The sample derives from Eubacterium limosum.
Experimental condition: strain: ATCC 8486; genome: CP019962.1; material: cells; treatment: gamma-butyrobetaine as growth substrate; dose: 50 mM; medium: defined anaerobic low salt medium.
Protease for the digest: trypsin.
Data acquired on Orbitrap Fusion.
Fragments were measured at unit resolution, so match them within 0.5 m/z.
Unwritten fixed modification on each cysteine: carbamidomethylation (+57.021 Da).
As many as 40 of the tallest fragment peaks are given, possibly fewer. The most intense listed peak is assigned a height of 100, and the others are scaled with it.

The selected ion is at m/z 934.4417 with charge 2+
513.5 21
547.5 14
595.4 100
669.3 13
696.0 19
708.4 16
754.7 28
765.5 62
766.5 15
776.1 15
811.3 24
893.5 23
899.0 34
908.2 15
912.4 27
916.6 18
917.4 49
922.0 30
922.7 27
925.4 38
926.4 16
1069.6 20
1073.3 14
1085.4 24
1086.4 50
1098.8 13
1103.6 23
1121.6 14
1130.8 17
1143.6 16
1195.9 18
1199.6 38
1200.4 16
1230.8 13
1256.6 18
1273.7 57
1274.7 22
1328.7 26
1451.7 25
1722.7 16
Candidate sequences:
#1 DFNYETGLYGIN(+0.98)AYVK: 0.70
Measured neutral mass: 1866.869 Da
Labelled peaks:
513.5 21 n/a
547.5 14 n/a
595.4 100 y5
669.3 13 b5
696.0 19 n/a
708.4 16 y6
754.7 28 n/a
765.5 62 y7
766.5 15 y7 13C
776.1 15 n/a
811.3 24 n/a
893.5 23 n/a
899.0 34 n/a
908.2 15 n/a
912.4 27 a8
916.6 18 n/a
917.4 49 n/a
922.0 30 n/a
922.7 27 n/a
925.4 38 prec-H2O++
926.4 16 n/a
1069.6 20 n/a
1073.3 14 n/a
1085.4 24 n/a
1086.4 50 b9-NH3
1098.8 13 y10
1103.6 23 b9
1121.6 14 n/a
1130.8 17 n/a
1143.6 16 b10-NH3
1195.9 18 n/a
1199.6 38 y11
1200.4 16 y11 13C
1230.8 13 n/a
1256.6 18 b11-NH3
1273.7 57 b11
1274.7 22 b11 13C
1328.7 26 y12
1451.7 25 n/a
1722.7 16 n/a